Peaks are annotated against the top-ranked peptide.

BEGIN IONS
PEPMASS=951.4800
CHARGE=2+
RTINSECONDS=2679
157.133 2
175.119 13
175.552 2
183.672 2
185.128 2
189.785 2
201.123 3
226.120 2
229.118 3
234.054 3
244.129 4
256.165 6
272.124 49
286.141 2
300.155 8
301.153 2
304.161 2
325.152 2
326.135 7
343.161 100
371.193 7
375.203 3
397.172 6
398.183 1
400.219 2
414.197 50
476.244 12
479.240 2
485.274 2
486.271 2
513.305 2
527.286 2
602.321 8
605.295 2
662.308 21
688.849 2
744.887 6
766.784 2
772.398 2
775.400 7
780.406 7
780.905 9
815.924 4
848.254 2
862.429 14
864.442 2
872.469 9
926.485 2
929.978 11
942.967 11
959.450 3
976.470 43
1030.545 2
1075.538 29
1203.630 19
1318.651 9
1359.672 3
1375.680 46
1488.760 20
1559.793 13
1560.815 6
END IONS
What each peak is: y1 175.12; y2 304.16; y3 375.20; y4 476.24; y5 605.30; y6 662.31; y7 775.40; y8 862.43; y9 976.47; y10 1075.54; y11 1203.63; y11(2+) 602.32; y12 1318.65; y13 1375.68; y14 1488.76; y14(2+) 744.89; y15 1559.79; y15(2+) 780.41; y16(2+) 815.92; y17(2+) 872.47; b2 272.12; b3 343.16; b4 414.20; b5 527.29; b9 926.49; b17(2+) 864.44; y9-NH3 959.45; b3-H2O 325.15; a2 244.13; precursor-NH3(2+) 942.97; LA-CO internal 157.13; LA internal 185.13; SL internal 201.12; LAA internal 256.17; LGD internal 286.14; LGE internal 300.16; GDK internal 301.15; GDKV internal 400.22; y15(2+) isotope 780.91
Sequence: [+43.0058]-DLAALGDKVNSLGETAER (0.99)
Modifications: carbamylation on the N-terminus
Calculated mass: 1900.9490 Da
Error: -1.9 ppm
Matched intensity: 89%
Backbone bonds with an ion: 17 of 17
Protein: Spectrin alpha chain, non-erythrocytic 1 (SPTAN1, Q13813)
Residues: 1281-1298
Protein's organism: Homo sapiens
Measured neutral mass: 1900.945 Da
Residues the ladder does not order: none

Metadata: The sample was prepared from Homo sapiens. Sample conditions: material: lung tissue; clinical group: adjacent non-tumor lung; method: label-free LC-MS/MS, Q Exactive, basic reversed-phase fractionation; fraction: bRPLC fraction 04. Proteins were digested with trypsin. Acquired with HCD fragmentation.